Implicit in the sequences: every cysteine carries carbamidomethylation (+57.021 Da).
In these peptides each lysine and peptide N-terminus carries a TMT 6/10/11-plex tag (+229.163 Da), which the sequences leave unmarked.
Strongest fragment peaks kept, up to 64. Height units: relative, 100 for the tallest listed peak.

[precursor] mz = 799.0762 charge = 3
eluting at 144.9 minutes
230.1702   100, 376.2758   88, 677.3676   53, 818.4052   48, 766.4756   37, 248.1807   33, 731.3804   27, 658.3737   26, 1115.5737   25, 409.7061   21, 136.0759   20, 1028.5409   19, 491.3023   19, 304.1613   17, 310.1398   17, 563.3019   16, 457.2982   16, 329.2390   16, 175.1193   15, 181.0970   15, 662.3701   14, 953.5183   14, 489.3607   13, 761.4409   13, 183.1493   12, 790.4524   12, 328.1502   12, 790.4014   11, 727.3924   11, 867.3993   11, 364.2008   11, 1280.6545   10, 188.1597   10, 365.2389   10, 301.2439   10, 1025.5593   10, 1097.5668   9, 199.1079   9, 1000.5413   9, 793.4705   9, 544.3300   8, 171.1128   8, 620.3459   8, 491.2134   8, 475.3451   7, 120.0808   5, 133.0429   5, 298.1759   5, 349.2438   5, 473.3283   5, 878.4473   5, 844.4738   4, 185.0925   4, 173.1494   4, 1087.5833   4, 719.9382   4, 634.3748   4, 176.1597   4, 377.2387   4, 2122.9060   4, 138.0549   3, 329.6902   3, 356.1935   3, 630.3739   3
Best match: VQSNCPLSPTEYLGEDK, 0.99
Share of listed intensity explained: 62%
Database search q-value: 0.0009
Protein match: von Willebrand factor A domain-containing protein 5A (VWA5A, O00534)
Protein positions: 195-211
Measured neutral mass: 2394.207 Da
Residues whose order the peaks leave open: P6-L7, P9-E11
Matched peaks: 133.0429 is imm. C(cam), 136.0759 is imm. Y, 171.1128 is int LG, 181.0970 is int PT-H2O, 185.0925 is int SP, 199.1079 is int PT, 230.1702 is cleaved tag, 298.1759 is int PLS, 301.2439 is a1, 310.1398 is int PTE-H2O, 328.1502 is int PTE, 329.2390 is b1, 376.2758 is y1, 457.2982 is b2, 491.2134 is int PTEY, 491.3023 is y2, 544.3300 is b3, 620.3459 is y3, 630.3739 is a4, 658.3737 is b4, 677.3676 is y4, 790.4524 is y5, 818.4052 is b5, 953.5183 is y6, 1000.5413 is a7, 1028.5409 is b7, 1087.5833 is a8, 1097.5668 is b8-H2O, 1115.5737 is b8, 1280.6545 is y9

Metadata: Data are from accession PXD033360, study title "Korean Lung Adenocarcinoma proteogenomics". Species of origin: Homo sapiens. Recorded for this sample: material: lung tissue; clinical group: never-smoker lung adenocarcinoma without EGFR or ALK alteration; extract: tryptic peptides, high-pH reversed-phase fraction, global proteome; fraction: 6. The digesting enzyme was trypsin. The instrument was Q Exactive, and the fragmentation method was HCD.